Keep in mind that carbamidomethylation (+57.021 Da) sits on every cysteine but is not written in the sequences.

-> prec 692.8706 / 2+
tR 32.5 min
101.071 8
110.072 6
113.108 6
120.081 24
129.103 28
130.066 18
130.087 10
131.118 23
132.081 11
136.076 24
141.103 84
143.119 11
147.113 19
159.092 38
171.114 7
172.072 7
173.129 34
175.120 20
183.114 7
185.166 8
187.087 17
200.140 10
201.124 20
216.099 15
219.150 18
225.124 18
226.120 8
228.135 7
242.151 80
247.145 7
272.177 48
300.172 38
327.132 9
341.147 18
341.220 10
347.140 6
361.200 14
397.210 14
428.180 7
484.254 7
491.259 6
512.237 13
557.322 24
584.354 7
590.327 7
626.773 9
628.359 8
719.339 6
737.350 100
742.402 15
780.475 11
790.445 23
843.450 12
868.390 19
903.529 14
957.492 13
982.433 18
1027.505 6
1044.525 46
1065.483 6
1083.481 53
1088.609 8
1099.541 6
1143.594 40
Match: LQVSNTNAPVWR
Chance of being right: 99%
PTMs: none
Chemical formula: C61H97N19O18
Calculated monoisotopic mass: 1383.7259 Da
Error: +0.5 ppm
Observed mass: 1383.727 Da
Residues whose order the peaks leave open: L1-Q2, P9-V10
Labelled peaks:
b(2)	242.151
y(9)	1044.525
y(10)	1143.594
immonium W	159.092
y(4)	557.322
y(1)	175.120
b(2)-NH3	225.124
y(6)	742.402
y(2)	361.200
y(8)	957.492
y(7)	843.450
b(3)	341.220
y(5)	628.359
immonium Q	101.071
y(9)-NH3	1027.505
Probably mixed in: IWTNMPQDSYK [z=2] - y(1) 147.113, b(2) 300.172, y(3) 397.210, y(4) 512.237, y(6) 737.350, y(7) 868.390, y(8) 982.433, y(9) 1083.481

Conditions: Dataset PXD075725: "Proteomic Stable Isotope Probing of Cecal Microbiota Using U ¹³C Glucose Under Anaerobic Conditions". Recorded for this sample: organism: mouse cecal microbiota; treatment: 100% U-13C glucose labelling; medium: deoxygenated M9 medium with 0.3 g/L sodium thioglycolate; setting: anaerobic incubation. Proteins were subjected to digestion with trypsin. Which instrument and fragmentation? Orbitrap Fusion Lumos and HCD.